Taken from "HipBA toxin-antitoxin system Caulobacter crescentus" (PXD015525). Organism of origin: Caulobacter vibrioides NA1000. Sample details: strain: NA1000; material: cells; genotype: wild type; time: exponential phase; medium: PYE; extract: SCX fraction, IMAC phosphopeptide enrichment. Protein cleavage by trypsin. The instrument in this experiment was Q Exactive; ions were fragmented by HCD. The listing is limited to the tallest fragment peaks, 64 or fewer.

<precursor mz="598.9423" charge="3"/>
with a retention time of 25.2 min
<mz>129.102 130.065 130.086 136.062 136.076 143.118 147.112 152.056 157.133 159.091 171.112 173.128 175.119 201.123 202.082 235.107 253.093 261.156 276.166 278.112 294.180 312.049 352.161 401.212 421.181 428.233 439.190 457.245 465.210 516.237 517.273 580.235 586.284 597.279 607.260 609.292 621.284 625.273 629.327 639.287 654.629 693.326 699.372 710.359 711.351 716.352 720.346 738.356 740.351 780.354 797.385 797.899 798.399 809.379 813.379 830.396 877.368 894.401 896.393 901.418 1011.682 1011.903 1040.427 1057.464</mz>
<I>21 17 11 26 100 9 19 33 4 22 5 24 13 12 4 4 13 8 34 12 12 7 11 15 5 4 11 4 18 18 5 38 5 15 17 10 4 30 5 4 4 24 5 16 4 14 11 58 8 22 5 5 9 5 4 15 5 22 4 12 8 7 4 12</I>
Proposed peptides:
- HDVSWLYNSLDGM[Oxidation]GGK	0.99
Theoretical neutral mass: 1793.8043 Da
Precursor mass error: +0.4 ppm
Species: Caulobacter vibrioides
Neutral mass: 1793.805 Da
Residues whose order the peaks leave open: H1-D2, G12-M13
Fragment matches:
* 129.102 = y1-H2O
* 130.086 = y1-NH3
* 136.076 = immonium Y
* 147.112 = y1
* 159.091 = immonium W
* 173.128 = int SL-CO
* 201.123 = int SL
* 202.082 = int NS
* 253.093 = b2
* 261.156 = y3
* 278.112 = int YN
* 352.161 = b3
* 401.212 = y5-CH4SO
* 421.181 = b4-H2O
* 439.190 = b4
* 465.210 = y5
* 516.237 = y6-CH4SO
* 580.235 = y6
* 597.279 = a5
* 607.260 = b5-H2O
* 625.273 = b5
* 629.327 = y7-CH4SO
* 693.326 = y7
* 710.359 = a6
* 716.352 = y8-CH4SO
* 720.346 = b6-H2O
* 738.356 = b6
* 780.354 = y8
* 830.396 = y9-CH4SO
* 877.368 = y9-NH3
* 894.401 = y9
* 901.418 = b7
* 1040.427 = y10-NH3
* 1057.464 = y10